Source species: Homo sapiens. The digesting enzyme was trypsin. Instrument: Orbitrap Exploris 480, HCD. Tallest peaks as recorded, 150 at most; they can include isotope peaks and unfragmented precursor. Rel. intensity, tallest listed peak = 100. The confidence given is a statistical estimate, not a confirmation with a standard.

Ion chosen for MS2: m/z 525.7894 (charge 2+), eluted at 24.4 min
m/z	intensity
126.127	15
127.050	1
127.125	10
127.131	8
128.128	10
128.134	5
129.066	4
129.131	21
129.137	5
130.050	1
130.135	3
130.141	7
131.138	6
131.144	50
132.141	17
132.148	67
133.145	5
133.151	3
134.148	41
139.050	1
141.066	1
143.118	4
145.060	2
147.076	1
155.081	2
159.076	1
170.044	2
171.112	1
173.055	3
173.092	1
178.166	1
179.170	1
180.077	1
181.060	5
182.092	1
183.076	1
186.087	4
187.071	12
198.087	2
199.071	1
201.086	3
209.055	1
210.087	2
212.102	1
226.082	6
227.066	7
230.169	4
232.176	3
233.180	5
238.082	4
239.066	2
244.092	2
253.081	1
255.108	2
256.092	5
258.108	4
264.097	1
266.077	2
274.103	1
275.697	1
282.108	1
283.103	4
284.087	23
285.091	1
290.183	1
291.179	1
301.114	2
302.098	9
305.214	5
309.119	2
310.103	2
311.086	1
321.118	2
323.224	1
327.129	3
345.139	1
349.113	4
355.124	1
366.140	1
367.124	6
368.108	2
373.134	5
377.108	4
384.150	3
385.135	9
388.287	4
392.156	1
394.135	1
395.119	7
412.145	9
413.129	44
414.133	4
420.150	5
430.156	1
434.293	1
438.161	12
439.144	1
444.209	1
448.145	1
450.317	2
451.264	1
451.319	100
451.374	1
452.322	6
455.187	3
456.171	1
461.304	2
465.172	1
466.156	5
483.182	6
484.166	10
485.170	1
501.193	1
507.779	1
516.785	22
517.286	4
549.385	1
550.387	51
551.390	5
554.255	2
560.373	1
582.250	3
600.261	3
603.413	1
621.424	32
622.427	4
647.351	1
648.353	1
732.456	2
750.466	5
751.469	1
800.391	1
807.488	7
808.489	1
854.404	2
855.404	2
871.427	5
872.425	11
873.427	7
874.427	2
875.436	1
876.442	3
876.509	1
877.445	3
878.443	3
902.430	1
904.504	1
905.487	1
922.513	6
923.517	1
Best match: ENEGAVK(tmtpro)
Reliability: 60%
Other candidates: EENGAVK(tmtpro) [10%]
Marked peaks for the leading candidate:
126.127  reporter ion
127.125  reporter ion
127.131  reporter ion
128.128  reporter ion
128.134  reporter ion
129.066  internal GA
129.131  reporter ion
129.137  reporter ion
130.135  reporter ion
130.141  reporter ion
131.138  reporter ion
131.144  reporter ion
132.141  reporter ion
132.148  reporter ion
133.145  reporter ion
133.151  reporter ion
134.148  reporter ion
143.118  internal AV-CO
159.076  internal EG-CO
171.112  internal AV
187.071  internal EG
226.082  b2-H2O
227.066  b2-NH3
244.092  b2
258.108  internal EGA
283.103  internal NEG-H2O
301.114  internal NEG
305.214  whole tag
345.139  a3
355.124  b3-H2O
373.134  b3
412.145  b4-H2O
413.129  b4-NH3
414.133  b4-NH3 isotope
430.156  b4
434.293  y1-NH3
451.319  y1
452.322  y1 isotope
483.182  b5-H2O
484.166  b5-NH3
485.170  b5-NH3 isotope
501.193  b5
516.785  parent-H2O++
517.286  parent-H2O++ isotope
550.387  y2
551.390  y2 isotope
582.250  b6-H2O
600.261  b6
603.413  y3-H2O
621.424  y3
622.427  y3 isotope
807.488  y5
808.489  y5 isotope
904.504  y6-NH3